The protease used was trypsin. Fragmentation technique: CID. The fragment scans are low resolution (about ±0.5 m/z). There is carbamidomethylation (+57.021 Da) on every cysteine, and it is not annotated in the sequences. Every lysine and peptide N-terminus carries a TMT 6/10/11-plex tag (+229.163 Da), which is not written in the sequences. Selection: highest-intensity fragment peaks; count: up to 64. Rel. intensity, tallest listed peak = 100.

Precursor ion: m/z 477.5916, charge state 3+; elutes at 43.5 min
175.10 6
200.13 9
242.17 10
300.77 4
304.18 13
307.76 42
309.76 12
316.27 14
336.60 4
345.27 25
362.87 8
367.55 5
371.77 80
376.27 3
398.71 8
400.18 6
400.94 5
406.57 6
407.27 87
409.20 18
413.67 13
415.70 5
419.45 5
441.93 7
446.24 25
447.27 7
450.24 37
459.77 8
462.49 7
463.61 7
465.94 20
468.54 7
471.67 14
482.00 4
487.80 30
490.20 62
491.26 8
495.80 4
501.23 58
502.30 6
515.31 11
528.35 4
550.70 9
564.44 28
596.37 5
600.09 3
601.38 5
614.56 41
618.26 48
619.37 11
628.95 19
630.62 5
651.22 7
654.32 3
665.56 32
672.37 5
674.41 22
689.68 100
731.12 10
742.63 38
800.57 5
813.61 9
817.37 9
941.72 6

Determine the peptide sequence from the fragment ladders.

The neutral mass calculated from the precursor m/z 477.5916 and charge 3+ is 1429.753 Da.

y series, read from the C-terminus, starting from water plus a proton (19.018):
y1 175.10: +156.08 = R
y2 304.18: +129.08 = E
y3 490.20: +186.02 = W
y4 618.26: +128.06 = Q
y6 817.37: +199.11 = possibly A + Q (order not shown)
Remaining mass between the last y ion and MH+: 613.39 = an unresolved gap

b ladder, read from the N-terminal end, beginning with a proton (1.007):
b? 501.23: +500.22 = possibly D + R, after taking off the terminal +229.16 (order not shown)
b? 614.56: +113.33 = L/I
b? 742.63: +128.07 = Q
b? 813.61: +70.98 = A

These steps get as far as [gap 500.22]LQAQWER, leaving the gaps open. Leu and Ile weigh the same, so both are written L.

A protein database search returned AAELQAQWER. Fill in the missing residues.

[TMT6plex]-AAE weighs 500.280, for the gap of 500.22.
Calculated mass 1429.752 Da; observed 1429.753 Da.

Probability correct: 0.99
Fragment assignments: 175.10 y1 | 304.18 y2 | 307.76 b4^2 | 309.76 y4^2 | 345.27 y5^2 | 371.77 b5^2 | 407.27 b6^2 | 409.20 y6^2 | 465.94 y7^2 | 490.20 y3 | 491.26 y3 13C | 501.23 b3 | 502.30 b3 13C | 564.44 b8^2 | 596.37 b4-H2O | 614.56 b4 | 618.26 y4 | 619.37 y4 13C | 628.95 b9^2 | 742.63 b5 | 813.61 b6 | 817.37 y6